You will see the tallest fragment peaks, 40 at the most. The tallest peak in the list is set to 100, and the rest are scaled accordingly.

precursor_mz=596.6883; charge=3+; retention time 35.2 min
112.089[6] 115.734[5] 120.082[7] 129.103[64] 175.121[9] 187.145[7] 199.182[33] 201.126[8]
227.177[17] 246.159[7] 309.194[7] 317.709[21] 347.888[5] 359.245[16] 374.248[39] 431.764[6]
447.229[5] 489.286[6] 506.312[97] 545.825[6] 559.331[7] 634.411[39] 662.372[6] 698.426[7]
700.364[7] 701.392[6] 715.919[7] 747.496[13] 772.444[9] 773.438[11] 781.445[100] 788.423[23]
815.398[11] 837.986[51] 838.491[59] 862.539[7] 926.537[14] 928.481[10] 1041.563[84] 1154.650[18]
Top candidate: ILSIRDLDDIKFLAR
Confidence: 0.99
Competing matches: none
PTMs: none
Monoisotopic mass: 1787.0305 Da
Precursor mass error: +7.0 ppm
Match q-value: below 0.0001
Measured neutral mass: 1787.043 Da
Residues whose order the peaks leave open: S3-D6, L7-D8
Explained peaks:
  112.089 Imm-R-NH3
  120.082 Imm-F
  175.121 y1
  199.182 a2
  201.126 int(LS)
  227.177 b2
  246.159 y2
  309.194 y5-NH3^2+
  317.709 y5^2+
  359.245 y3
  374.248 y6^2+
  431.764 y7^2+
  489.286 y4-NH3
  506.312 y4
  545.825 y9^2+
  634.411 y5
  698.426 b6
  747.496 y6
  772.444 y13-H2O^2+
  781.445 y13^2+
  837.986 y14^2+
  838.491 y14^2+ isotope
  926.537 b8
  1041.563 b9
  1154.650 b10

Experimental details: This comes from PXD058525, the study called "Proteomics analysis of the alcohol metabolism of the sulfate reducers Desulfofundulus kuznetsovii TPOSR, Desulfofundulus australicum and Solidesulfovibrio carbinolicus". Sample conditions: material: cells; genotype: wild type; treatment: electron donor: ethanol; dose: 20 mM; medium: sulfate basal medium with cobalt and vitamin B12; time: mid-exponential phase. The sample was digested using trypsin. How were the spectra acquired? On Orbitrap Exploris 480, using HCD.